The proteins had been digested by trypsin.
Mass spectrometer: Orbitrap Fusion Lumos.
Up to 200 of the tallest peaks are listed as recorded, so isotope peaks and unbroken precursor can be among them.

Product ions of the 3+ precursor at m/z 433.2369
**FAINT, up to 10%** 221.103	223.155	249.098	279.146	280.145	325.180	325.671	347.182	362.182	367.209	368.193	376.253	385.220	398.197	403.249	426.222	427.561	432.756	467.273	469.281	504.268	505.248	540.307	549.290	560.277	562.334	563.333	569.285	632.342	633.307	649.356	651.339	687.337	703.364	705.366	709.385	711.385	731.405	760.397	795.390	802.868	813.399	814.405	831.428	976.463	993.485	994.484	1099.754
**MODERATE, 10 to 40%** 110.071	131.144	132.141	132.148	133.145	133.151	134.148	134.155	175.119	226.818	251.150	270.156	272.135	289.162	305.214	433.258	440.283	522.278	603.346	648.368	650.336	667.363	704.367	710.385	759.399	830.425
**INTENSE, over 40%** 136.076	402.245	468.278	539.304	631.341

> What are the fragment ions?
175.12 y1 +R, 289.16 y2 +N, 402.25 y3 +L, 539.30 y4 +H, 270.16 y4++, 667.36 y5 +Q, 830.43 y6 +Y, 468.28 b1 +[TMTpro]-Y, 631.34 b2 +Y, 759.40 b3 +Q, 272.14 y2-NH3, 385.22 y3-NH3, 522.28 y4-NH3, 650.34 y5-NH3, 325.67 y5-NH3++, 813.40 y6-NH3, 440.28 a1, 603.35 a2, 731.41 a3, 427.56 prec-NH3+++, 649.36 prec++, 223.16 HL-CO internal, 251.15 HL internal, 110.07 imm. H, 136.08 imm. Y, 305.21 tag ion, 131.14 tag reporter, 132.14 tag reporter, 132.15 tag reporter, 133.15 tag reporter, 133.15 tag reporter, 134.15 tag reporter, 134.16 tag reporter, 403.25 y3 M+1, 469.28 b1 M+1, 540.31 y4 M+1, 632.34 b2 M+1, 651.34 y5-NH3 M+1, 760.40 b3 M+1, 814.41 y6-NH3 M+1, 831.43 y6 M+1

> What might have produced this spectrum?
[TMTpro]-YYQHLNR 99%